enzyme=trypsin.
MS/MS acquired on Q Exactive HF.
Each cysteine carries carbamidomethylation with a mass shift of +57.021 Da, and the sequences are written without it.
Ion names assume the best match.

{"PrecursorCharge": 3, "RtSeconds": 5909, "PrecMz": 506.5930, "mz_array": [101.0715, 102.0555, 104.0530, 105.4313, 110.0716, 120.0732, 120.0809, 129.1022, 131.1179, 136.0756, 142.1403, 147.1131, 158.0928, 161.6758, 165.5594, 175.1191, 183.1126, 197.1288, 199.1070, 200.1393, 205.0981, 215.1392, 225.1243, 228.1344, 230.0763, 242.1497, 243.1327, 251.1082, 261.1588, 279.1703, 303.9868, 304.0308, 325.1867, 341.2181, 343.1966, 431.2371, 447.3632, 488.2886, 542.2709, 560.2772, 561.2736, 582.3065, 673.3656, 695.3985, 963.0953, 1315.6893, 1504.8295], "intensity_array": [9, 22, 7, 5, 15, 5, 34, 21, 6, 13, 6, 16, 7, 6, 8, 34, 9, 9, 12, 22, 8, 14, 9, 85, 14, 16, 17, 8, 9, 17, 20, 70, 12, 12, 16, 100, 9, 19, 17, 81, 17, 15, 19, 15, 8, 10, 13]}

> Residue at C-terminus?
Arginine, symbol R.

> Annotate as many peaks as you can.
175.1191 y1, 431.2371 y4, 560.2772 y5, 673.3656 y6, 242.1497 b2, 343.1966 b3, 158.0928 y1-NH3, 542.2709 y5-H2O, 225.1243 b2-NH3, 325.1867 b3-H2O, 101.0715 imm. Q, 102.0555 imm. E, 104.0530 imm. M

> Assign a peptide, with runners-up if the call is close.
IQTMLEELEGAQR
Estimated probability: 99%

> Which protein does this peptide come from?
Mechanosensitive ion channel membrane protein (HCBAA847_1984, A0AAI8MQH7), residues 189 to 201 (other genes whose proteins hold it: 1).

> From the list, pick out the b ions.
b2 and b3.

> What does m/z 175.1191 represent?
The annotation at m/z 175.1191 is y1, which stands for the last residue (R), charge 1+.